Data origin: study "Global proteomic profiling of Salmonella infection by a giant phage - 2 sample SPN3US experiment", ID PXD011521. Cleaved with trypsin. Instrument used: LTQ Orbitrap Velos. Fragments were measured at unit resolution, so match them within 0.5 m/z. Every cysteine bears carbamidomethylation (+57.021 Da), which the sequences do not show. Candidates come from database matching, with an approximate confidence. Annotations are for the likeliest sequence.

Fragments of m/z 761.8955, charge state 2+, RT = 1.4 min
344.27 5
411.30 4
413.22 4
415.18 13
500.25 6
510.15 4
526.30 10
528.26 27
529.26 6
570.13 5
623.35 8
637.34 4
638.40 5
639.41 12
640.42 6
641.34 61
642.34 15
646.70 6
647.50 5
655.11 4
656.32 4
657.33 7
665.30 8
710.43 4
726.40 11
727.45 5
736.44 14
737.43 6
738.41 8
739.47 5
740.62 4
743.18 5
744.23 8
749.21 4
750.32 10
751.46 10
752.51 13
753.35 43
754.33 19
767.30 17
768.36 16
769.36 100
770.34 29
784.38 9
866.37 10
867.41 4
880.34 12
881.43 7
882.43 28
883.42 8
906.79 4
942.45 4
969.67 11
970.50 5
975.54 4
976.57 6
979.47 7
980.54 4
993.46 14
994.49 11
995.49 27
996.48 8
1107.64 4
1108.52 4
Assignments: 656.32 is y6; 769.36 is y7; 882.43 is y8; 995.49 is y9; 1108.52 is y10; 344.27 is b3; 415.18 is b4; 528.26 is b5; 641.34 is b6; 510.15 is b5-H2O; 623.35 is b6-H2O; 736.44 is b7-H2O; 500.25 is a5; 726.40 is a7; 753.35 is parent-H2O^2; 529.26 is b5 13C; 642.34 is b6 13C; 737.43 is b7-H2O 13C; 770.34 is y7 13C; 883.42 is y8 13C; 996.48 is y9 13C
Sequence: DLDAILIP(+15.99)GGFGYR
Match confidence: probable, 90%
Modifications: oxidation on P8
Formula: C70H107N17O21
Theoretical neutral mass: 1521.7827 Da
Precursor mass error: -4.1 ppm
Backbone bonds with an ion: 6 of 13
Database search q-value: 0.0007
Measured neutral mass: 1521.776 Da